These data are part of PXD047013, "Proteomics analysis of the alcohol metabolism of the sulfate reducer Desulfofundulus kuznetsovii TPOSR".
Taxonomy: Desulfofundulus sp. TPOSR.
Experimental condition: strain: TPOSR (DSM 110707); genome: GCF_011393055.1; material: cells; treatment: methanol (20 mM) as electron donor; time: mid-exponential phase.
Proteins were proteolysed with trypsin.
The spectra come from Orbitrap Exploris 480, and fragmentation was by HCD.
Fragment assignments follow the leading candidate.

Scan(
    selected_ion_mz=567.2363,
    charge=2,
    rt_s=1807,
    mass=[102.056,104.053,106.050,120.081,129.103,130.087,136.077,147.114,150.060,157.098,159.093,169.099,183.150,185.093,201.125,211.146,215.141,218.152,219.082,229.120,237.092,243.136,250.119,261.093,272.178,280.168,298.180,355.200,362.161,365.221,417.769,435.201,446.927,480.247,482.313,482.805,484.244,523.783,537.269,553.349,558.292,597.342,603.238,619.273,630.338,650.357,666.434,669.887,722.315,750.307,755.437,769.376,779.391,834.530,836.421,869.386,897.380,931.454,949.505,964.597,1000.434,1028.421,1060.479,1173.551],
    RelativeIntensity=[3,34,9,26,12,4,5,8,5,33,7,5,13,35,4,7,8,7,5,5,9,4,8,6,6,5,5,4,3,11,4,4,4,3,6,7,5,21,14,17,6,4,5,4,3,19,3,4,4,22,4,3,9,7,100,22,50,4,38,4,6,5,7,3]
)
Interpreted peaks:
* 106.050 = y1
* 237.092 = y2
* 603.238 = b5
* 750.307 = b6
* 897.380 = b7
* 1028.421 = b8
* 219.082 = y2-H2O
* 1000.434 = y8-H2O
* 722.315 = a6
* 869.386 = a7
* 104.053 = imm(M)
* 120.081 = imm(F)
Hits:
1. DTDRDFFMS (very likely, 95%)
Modified residues: none
Error: +7.5 ppm
Matched intensity: 27%
Backbone bonds with an ion: 4 of 8
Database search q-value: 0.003
Protein match: ATP-dependent Clp protease proteolytic subunit (clpP, A0A1M6IYQ1)
Residues: 169-177
Precursor neutral mass: 1132.458 Da
Termini: one end was not made by the enzyme
Stretches of unproven order: D1-D5